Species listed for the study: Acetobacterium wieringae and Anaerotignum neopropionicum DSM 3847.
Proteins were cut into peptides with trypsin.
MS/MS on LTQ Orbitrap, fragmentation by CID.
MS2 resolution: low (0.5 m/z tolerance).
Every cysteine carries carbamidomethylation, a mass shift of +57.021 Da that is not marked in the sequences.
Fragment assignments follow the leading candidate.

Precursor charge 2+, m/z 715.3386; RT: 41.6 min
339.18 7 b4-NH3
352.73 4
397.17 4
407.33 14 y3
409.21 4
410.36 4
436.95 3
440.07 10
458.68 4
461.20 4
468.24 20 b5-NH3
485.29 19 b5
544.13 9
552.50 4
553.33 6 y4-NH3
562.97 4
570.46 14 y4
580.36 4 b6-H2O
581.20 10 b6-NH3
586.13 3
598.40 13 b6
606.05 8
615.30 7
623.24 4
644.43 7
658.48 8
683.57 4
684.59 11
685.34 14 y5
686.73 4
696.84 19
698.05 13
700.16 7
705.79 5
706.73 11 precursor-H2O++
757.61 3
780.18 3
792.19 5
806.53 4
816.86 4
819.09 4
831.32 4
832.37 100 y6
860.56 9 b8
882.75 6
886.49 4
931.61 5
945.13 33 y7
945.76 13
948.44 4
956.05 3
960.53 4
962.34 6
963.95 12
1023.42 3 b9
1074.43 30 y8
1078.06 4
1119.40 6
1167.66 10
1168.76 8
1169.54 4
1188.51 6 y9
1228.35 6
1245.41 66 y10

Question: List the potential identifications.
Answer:
1) AIGNEIFDYMEK (99%)

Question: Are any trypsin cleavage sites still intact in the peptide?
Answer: Zero missed sites.

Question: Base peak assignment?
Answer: m/z 832.37: y6, the last 6 residues (FDYMEK), charge 1+.

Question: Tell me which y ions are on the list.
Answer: y3, y4, y5, y6, y7, y8, y9 and y10.

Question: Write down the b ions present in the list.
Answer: b5, b6, b8 and b9.